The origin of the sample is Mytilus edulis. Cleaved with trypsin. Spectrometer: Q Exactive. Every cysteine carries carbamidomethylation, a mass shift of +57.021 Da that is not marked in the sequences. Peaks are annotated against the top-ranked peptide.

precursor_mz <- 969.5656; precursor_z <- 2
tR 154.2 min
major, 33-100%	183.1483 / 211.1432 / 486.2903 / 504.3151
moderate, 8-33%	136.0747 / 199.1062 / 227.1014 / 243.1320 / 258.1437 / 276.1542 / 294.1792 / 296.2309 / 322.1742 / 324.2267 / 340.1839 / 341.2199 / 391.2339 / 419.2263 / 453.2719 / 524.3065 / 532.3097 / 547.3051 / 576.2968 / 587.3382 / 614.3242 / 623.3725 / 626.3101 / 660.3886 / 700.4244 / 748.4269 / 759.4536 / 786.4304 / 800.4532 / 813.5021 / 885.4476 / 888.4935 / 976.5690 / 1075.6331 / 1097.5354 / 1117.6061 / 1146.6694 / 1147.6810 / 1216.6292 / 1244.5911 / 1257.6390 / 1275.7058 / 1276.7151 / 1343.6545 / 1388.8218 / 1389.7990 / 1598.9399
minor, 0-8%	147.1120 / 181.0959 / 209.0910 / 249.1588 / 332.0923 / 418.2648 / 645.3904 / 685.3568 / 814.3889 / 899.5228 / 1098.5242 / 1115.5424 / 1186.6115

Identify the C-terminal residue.
It is lysine (K).

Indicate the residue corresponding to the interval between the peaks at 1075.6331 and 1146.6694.
That is a gap of 71.0363, so it matches alanine (A) (residue mass 71.0371).

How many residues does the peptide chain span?
17 residues.

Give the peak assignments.
147.1120 is y1+ +K, 276.1542 is y2+ +E, 486.2903 is y4+ +PI, 587.3382 is y5+ +T, 700.4244 is y6+ +L, 813.5021 is y7+ +L, 976.5690 is y8+ +Y, 1075.6331 is y9+ +V, 1146.6694 is y10+ +A, 1275.7058 is y11+ +E, 1598.9399 is y14+ +PLL, 227.1014 is b2+ +EP, 340.1839 is b3+ +L, 258.1437 is y2-H2O+, 209.0910 is b2-H2O+, 322.1742 is b3-H2O+, 419.2263 is b4-H2O+, 532.3097 is b5-H2O+, 645.3904 is b6-H2O+, 199.1062 is a2+, 183.1483 is PL-CO internal, 211.1432 is PL internal, 243.1320 is LE internal, 324.2267 is LPL internal, 453.2719 is PLLE internal, 524.3065 is PLLEA internal, 623.3725 is PLLEAV internal, 136.0747 is Imm-Y, 1147.6810 is y10+ isotope, 1276.7151 is y11+ isotope

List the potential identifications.
EPLPLLEAVYLLTPIEK
Chance of being right: 0.99
Alternatives: none
Likely interfering peptide: YLSIHAEAPDFVDM(+15.99)SVTQEVLETGIK (3+, m/z 970.15): 418.2648 is y4+, 547.3051 is y5+, 614.3242 is b5+, 660.3886 is y6+, 759.4536 is y7+, 885.4476 is b8+, 888.4935 is y8+, 1117.6061 is y10+, 1244.5911 is b11+, 1343.6545 is b12+